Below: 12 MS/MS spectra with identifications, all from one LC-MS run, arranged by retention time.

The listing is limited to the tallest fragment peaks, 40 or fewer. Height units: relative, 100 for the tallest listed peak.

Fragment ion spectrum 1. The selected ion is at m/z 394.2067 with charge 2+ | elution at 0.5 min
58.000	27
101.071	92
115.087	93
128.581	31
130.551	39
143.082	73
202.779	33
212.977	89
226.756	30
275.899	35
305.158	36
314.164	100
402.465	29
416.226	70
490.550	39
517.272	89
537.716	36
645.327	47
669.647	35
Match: AAQTSGPR
Estimated confidence: 90%
Lower-ranked matches: none
Bond coverage: 3 of 7
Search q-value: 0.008
Peak annotations: y4 (416.23), y5 +T (517.27), y6 +Q (645.33), b2 +AA (143.08), y6-H2O^2 (314.16), a2 (115.09), immonium Q (101.07)

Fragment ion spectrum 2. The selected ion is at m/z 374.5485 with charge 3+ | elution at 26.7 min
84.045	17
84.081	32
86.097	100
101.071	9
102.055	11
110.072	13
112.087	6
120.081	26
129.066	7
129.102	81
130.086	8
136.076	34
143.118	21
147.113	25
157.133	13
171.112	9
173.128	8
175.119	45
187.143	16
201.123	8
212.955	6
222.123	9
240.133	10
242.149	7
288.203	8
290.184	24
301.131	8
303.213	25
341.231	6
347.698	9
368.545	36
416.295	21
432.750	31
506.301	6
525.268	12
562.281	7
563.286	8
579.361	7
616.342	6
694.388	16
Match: EKGLDYLKR
Estimated confidence: 99%
Lower-ranked matches: none
Bond coverage: 6 of 8
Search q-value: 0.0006
Peak annotations: y1 +R (175.12), y2 +K (303.21), y3 +L (416.30), y4 +Y (579.36), y4^2 (290.18), y5 +D (694.39), y5^2 (347.70), y7^2 +GL (432.75), b2-H2O (240.13), b5-H2O (525.27), a1 (102.06), p-H2O^3 (368.55), int GL-CO (143.12), int GL (171.11), immonium E-H2O (84.05), immonium K-NH3 (84.08), immonium L/I (86.10), immonium R-NH3 (112.09), immonium Y (136.08)

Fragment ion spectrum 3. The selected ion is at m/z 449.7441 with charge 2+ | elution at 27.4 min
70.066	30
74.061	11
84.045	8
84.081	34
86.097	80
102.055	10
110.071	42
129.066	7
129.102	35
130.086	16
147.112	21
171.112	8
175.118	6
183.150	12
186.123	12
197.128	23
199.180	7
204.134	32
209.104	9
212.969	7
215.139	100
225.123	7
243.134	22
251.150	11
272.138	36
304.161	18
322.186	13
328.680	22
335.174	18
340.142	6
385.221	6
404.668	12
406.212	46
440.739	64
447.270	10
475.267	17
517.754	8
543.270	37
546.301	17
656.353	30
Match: EILHAMGK
Estimated confidence: 99%
Lower-ranked matches: none
Bond coverage: 7 of 7
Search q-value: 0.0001
Peak annotations: y1 +K (147.11), y2 +G (204.13), y3 +M (335.17), y4 +A (406.21), y5 +H (543.27), y5^2 (272.14), y6 +L (656.35), y6^2 (328.68), y7^2 +I (385.22), b2 +EI (243.13), y1-H2O (129.10), y1-NH3 (130.09), y2-H2O (186.12), b2-H2O (225.12), b4-H2O (475.27), b5-H2O (546.30), a1 (102.06), a2 (215.14), p-H2O^2 (440.74), int HA (209.10), int LH (251.15), int LHA (322.19), int HAM (340.14), immonium E-H2O (84.05), immonium K-NH3 (84.08), immonium L/I (86.10), immonium H (110.07)

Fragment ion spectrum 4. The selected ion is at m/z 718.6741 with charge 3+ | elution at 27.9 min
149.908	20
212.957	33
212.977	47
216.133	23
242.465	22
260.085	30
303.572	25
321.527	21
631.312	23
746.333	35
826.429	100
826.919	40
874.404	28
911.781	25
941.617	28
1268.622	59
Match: SGDENPASKPTPVQDVQGDGR
Estimated confidence: 90%
Lower-ranked matches: none
Bond coverage: 6 of 20
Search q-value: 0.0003
Peak annotations: y6 (631.31), y7 +D (746.33), y8 +Q (874.40), y12 (1268.62), y16^2 (826.43), b3 +SGD (260.09), int SK (216.13)

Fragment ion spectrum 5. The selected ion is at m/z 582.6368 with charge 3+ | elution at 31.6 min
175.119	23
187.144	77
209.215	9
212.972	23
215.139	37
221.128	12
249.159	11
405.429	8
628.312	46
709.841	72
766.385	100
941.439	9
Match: TIIYGNNSRPSGVPDR
Estimated confidence: 90%
Lower-ranked matches: none
Bond coverage: 4 of 15
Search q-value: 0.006
Peak annotations: y1 +R (175.12), y12^2 (628.31), y13^2 +Y (709.84), y14^2 +I (766.39), b2 +TI (215.14), a2 (187.14)

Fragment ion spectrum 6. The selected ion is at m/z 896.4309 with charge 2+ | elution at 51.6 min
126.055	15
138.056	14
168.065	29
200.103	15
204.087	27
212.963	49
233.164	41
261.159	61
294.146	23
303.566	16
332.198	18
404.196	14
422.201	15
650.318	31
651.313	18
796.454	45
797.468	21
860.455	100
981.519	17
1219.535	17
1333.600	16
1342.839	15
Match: IFAQDGDGQPIDIQM[Oxidation]K
Estimated confidence: 90%
Lower-ranked matches: none
Bond coverage: 6 of 15
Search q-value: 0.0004
Peak annotations: y2 +M[Oxidation]K (294.15), y3 +Q (422.20), y5 +DI (650.32), y7 +PI (860.46), b2 +IF (261.16), b3 +A (332.20), y3-H2O (404.20), y7-CH4SO (796.45), a2 (233.16), int AQ (200.10)

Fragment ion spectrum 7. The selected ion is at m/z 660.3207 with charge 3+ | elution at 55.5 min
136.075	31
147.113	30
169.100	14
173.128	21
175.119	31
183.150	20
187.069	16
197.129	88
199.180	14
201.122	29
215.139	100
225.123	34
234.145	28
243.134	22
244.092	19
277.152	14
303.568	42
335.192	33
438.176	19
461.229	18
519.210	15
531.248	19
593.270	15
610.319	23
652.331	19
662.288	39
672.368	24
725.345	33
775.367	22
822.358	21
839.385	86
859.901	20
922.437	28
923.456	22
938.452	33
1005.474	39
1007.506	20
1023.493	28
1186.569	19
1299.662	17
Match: EIENGHIFTVNDQFTSK
Estimated confidence: 99%
Lower-ranked matches: none
Bond coverage: 10 of 16
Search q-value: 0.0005
Peak annotations: y1 +K (147.11), y2 +S (234.15), y3 +T (335.19), y5 +QF (610.32), y6 +D (725.35), y7 +N (839.39), y8 +V (938.45), y10 +FT (1186.57), y11 +I (1299.66), b2 +EI (243.13), y7-NH3 (822.36), y15-H2O^2 (859.90), b2-H2O (225.12), b6-H2O (662.29), b7-H2O (775.37), b8-H2O (922.44), b9-H2O (1023.49), a2 (215.14), int TV-CO (173.13), int TV (201.12), int EN (244.09)

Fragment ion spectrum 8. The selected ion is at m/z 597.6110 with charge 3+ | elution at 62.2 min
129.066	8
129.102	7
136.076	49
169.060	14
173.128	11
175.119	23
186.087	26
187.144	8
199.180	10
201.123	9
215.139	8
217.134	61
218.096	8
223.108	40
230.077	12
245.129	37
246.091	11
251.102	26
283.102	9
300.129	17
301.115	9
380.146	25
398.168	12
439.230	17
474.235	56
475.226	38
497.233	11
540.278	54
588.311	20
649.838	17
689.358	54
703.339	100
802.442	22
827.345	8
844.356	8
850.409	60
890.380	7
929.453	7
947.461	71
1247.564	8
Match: GQNMLDGGAPFYTTYR
Estimated confidence: 99%
Lower-ranked matches: none
Bond coverage: 9 of 15
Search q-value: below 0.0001
Peak annotations: y1 +R (175.12), y3 +TY (439.23), y4 +T (540.28), y5 +Y (703.34), y6 +F (850.41), y7 +P (947.46), y7^2 (474.24), y11 (1247.56), b2 +GQ (186.09), b3 +N (300.13), b9 (844.36), y7-H2O (929.45), b2-NH3 (169.06), b3-NH3 (283.10), int GA (129.07), int PF-CO (217.13), int NM-CO (218.10), int DGG (230.08), int PF (245.13), int NM (246.09), int DGGA (301.12), immonium Y (136.08)

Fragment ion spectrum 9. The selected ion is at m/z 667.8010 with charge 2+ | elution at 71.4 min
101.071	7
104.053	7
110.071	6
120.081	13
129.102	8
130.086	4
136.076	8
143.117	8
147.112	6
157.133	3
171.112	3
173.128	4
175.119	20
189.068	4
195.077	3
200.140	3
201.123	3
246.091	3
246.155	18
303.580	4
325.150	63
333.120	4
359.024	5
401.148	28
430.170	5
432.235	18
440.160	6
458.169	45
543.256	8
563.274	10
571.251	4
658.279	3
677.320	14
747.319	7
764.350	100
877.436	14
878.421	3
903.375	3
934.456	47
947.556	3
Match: [Gln->pyro-Glu]-QTGMGISNMWAR
Estimated confidence: 99%
Lower-ranked matches: none
Bond coverage: 8 of 11
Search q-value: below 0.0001
Peak annotations: y1 +R (175.12), y2 +A (246.16), y3 +W (432.24), y4 +M (563.27), y5 +N (677.32), y6 +S (764.35), y7 +I (877.44), y8 +G (934.46), b4 (401.15), b5 +G (458.17), b6 +I (571.25), b7 +S (658.28), b9 +NM (903.38), y6-NH3 (747.32), b2-H2O (195.08), b5-H2O (440.16), a6 (543.26), int GI-CO (143.12), int GI (171.11), int IS-CO (173.13), int GM (189.07), int IS (201.12), int NM (246.09), int SNM (333.12), immonium Q (101.07), immonium M (104.05)

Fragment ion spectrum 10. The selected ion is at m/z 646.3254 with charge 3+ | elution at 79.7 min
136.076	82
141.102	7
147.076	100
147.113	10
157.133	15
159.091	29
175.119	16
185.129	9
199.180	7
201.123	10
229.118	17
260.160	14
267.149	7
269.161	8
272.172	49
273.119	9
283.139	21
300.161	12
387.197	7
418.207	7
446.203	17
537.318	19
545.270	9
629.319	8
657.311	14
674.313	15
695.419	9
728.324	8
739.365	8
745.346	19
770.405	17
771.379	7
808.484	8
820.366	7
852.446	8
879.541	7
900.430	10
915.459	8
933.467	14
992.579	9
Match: LDSGQVGLYPANYVEAIQ
Estimated confidence: 90%
Lower-ranked matches: none
Bond coverage: 5 of 17
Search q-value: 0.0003
Peak annotations: y1 +Q (147.08), y2 +I (260.16), b2 +LD (229.12), b8 (770.41), b9 +Y (933.47), b9-H2O (915.46), a2 (201.12), int AI-CO (157.13), int AI (185.13), int SGQ (273.12), int PAN (283.14), int YPAN (446.20), int PANYV (545.27), int PANYVE (674.31), immonium Y (136.08)

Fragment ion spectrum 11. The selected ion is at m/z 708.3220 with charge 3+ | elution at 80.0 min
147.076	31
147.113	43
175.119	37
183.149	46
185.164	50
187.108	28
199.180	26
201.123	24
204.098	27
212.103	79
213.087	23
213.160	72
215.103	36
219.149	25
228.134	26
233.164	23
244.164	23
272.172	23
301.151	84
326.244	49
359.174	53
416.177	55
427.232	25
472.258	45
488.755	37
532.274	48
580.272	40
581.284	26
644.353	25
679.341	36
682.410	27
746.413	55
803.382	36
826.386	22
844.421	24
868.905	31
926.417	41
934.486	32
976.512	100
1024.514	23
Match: GDVDMSEVEHFMPILM[Oxidation]EK
Estimated confidence: 90%
Lower-ranked matches: none
Bond coverage: 8 of 17
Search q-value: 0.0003
Peak annotations: y1 +K (147.11), y3^2 +M[Oxidation]E (212.10), y6 +PIL (746.41), y8 +FM (1024.51), y9^2 +H (581.28), y13^2 (803.38), y14^2 +M (868.91), y15^2 +D (926.42), y6-CH4SO (682.41), int HFM (416.18)

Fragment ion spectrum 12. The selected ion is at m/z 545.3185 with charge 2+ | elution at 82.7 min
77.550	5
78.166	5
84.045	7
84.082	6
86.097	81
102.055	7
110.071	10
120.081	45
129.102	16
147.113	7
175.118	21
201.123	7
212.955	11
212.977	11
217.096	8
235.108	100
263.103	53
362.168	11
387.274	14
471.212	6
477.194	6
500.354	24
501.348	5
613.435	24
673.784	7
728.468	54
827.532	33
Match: DFVDLILVR
Estimated confidence: 99%
Lower-ranked matches: none
Bond coverage: 6 of 8
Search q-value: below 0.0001
Peak annotations: y1 +R (175.12), y3 +LV (387.27), y4 +I (500.35), y5 +L (613.44), y6 +D (728.47), y7 +V (827.53), b2 +DF (263.10), b3 +V (362.17), b4 +D (477.19), a2 (235.11), immonium L/I (86.10), immonium F (120.08)

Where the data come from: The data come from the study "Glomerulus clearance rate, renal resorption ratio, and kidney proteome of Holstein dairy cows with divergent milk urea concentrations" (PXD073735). Sample origin: Bos taurus. Sample details: strain: German Holstein; material: kidney cortex and medulla; medium: total mixed ration, 15% crude protein. The protein sample was treated with trypsin for digestion. Instrument = Q Exactive HF.